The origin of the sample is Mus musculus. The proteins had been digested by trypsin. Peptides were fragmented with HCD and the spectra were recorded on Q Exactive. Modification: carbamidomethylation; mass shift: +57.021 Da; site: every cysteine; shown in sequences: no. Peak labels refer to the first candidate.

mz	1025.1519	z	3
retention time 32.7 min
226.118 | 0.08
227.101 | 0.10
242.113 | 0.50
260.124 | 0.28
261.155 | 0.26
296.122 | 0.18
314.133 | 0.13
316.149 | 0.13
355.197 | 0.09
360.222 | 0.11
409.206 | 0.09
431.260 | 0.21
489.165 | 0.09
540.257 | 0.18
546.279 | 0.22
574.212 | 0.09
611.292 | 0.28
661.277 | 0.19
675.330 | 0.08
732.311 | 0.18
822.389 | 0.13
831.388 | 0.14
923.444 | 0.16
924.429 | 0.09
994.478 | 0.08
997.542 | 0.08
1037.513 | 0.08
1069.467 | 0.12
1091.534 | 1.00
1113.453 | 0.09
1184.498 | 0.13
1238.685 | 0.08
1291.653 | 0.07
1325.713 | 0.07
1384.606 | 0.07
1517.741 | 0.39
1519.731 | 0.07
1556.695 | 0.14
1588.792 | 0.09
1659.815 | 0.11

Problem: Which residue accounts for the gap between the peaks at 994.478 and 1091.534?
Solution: Gap 97.056: proline (P), residue mass 97.053.

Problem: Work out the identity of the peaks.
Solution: 1091.53 is y10 | 242.11 is b3-H2O | 1517.74 is y14 | 611.29 is int. PYAHAA | 260.12 is b3 | 261.16 is y2 | 431.26 is y4 | 661.28 is int. PATFED | 540.26 is int. PYAHA | 296.12 is int. PES-H2O | 923.44 is y8 | 1556.70 is b15 | 314.13 is int. PES | 316.15 is int. SID | 822.39 is y7 | 360.22 is y3 | 1659.82 is y16 | 227.10 is int. EP | 1588.79 is y15 | 355.20 is b4-H2O | 675.33 is y6 | 994.48 is y9 | 1291.65 is y12

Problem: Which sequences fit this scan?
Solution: TASIDSNQEPYAHAAPESIPATFEDAVNK - 0.99

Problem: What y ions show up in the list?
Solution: y2, y3, y4, y6, y7, y8, y9, y10, y12, y14, y15 and y16.